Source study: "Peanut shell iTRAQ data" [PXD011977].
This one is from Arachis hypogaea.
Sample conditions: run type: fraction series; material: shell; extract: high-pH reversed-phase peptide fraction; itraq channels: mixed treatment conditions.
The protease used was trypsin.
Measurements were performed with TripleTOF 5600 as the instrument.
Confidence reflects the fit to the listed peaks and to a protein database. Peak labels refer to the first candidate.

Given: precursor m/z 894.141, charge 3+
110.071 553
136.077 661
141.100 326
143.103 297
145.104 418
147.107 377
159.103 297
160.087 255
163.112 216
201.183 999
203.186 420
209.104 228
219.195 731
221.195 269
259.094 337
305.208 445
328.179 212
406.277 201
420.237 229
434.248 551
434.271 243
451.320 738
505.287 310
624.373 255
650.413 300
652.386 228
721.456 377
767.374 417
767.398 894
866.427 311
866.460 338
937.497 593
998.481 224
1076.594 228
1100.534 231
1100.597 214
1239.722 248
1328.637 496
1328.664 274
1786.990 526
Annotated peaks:
  767.398 b4
  451.320 y1
  136.077 imm Y
  937.497 b6
  110.071 imm H
  434.248 b1
  1328.637 b9
  721.456 y4
  866.460 b5
  505.287 b2
  650.413 y3
  624.373 a3
Top candidate: (+304.21)-EAFDVAYNNIYAFHAAQK(+304.21) [high, 99%]
Modifications: an iTRAQ 8-plex tag on the N-terminus and an iTRAQ 8-plex tag on K18; Theoretical neutral mass: 2679.3907 Da; Matched intensity: 39%; Bond coverage: 9 of 17; Stretches of unproven order: F3-D4, Y7-N9, I10-H14, A16-Q17